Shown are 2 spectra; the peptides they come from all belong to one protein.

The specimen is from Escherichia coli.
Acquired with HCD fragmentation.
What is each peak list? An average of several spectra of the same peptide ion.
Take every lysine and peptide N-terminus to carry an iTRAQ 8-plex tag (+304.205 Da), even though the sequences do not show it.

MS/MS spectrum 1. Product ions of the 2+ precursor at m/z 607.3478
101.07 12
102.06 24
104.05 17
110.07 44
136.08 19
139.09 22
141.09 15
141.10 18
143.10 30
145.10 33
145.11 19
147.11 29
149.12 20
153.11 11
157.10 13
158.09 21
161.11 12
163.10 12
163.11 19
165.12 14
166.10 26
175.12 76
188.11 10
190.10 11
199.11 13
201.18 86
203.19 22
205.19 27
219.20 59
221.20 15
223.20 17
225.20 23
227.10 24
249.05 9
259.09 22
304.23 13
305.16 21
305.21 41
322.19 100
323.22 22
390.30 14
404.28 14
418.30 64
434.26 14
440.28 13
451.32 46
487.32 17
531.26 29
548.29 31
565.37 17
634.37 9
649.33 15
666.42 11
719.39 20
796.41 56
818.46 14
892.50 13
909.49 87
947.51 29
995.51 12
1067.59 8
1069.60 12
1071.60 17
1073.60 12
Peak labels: 175.12 y1 | 322.19 y2 | 548.29 y4 | 649.33 y5 | 796.41 y6 | 418.30 b1 | 565.37 b2 | 666.42 b3 | 158.09 y1-NH3 | 305.16 y2-NH3 | 531.26 y4-NH3 | 390.30 a1 | 102.06 immonium E | 305.21 cleaved tag
Possible peptides:
1) IFTPEFR (0.99)

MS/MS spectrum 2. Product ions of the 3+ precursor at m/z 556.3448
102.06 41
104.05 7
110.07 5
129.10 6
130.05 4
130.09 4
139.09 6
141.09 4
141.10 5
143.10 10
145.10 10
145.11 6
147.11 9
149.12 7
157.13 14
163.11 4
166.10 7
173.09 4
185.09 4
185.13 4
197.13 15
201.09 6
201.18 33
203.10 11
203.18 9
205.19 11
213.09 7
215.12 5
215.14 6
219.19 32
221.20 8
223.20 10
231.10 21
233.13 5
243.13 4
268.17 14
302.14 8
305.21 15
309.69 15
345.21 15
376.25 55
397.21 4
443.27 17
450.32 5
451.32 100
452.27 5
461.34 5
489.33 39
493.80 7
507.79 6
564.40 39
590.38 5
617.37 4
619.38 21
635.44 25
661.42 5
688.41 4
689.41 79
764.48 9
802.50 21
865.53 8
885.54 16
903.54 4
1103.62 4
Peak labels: 451.32 y1 | 564.40 y2 | 635.44 y3 | 764.48 y4 | 865.53 y5 | 376.25 b1 | 489.33 b2 | 689.41 b4 | 802.50 b5 | 903.54 b6 | 1103.62 b8 | 885.54 b6-H2O | 461.34 a2 | 590.38 a3 | 661.42 a4 | 157.13 int(AL-CO) | 173.09 int(EA-CO) | 185.13 int(AL) | 197.13 int(LT-H2O) | 201.09 int(EA) | 203.10 int(TE-CO) | 213.09 int(TE-H2O) | 215.14 int(LT) | 231.10 int(TE) | 243.13 int(IE) | 302.14 int(TEA) | 102.06 immonium E | 305.21 cleaved tag
Possible peptides:
1) AIEALTEAIK (0.99)

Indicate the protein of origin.
ATP-dependent Clp protease ATP-binding subunit ClpA (clpA, P0ABH9).

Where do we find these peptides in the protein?
AIEALTEAIK (466-475), IFTPEFR (635-641).

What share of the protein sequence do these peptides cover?
17 of its 758 residues (2%).